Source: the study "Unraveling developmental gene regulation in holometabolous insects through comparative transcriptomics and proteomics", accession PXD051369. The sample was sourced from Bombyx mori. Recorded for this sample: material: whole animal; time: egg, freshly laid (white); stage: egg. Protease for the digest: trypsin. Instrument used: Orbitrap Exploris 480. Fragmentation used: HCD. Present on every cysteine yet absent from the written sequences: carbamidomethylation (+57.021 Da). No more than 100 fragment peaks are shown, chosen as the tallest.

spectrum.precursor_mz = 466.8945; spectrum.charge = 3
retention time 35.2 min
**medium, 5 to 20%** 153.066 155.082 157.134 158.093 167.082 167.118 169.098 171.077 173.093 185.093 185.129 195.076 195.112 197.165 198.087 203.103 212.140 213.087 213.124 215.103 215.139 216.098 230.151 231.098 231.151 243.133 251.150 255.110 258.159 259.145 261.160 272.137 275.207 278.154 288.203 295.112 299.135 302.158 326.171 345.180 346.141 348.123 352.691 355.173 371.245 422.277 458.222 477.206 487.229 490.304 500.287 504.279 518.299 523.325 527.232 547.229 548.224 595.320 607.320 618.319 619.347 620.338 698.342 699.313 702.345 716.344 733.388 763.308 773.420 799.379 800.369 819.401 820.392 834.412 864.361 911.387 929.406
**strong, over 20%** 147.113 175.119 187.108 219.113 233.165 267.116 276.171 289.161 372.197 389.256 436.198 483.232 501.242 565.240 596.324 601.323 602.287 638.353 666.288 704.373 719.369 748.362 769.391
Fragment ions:
y1-NH3: 158.09
y1: 175.12
b2-H2O: 258.16
b2-NH3: 259.15
y2-NH3: 272.14
b2: 276.17
y2: 289.16
b3-H2O: 371.25
y3-CH4SO: 372.20
b3: 389.26
y3: 436.20
LETN internal: 458.22
a4: 490.30
b4-H2O: 500.29
y4-CH4SO: 501.24
b4: 518.30
y4-H2O: 547.23
y4: 565.24
y5-CH4SO: 602.29
b5: 619.35
y5: 666.29
b6: 733.39
y6-NH3: 763.31
y7-NH3: 864.36
Possible identities: {"KFLETNTEM(+15.99)NR": "99%"}
Molecular formula: C58H95N17O21S
Theoretical neutral mass: 1397.6609 Da
Share of listed intensity explained: 32%
Cleavages seen: 9 of 10
Protein: LRP16 protein (732954, Q1HPZ5)
Species: Bombyx mori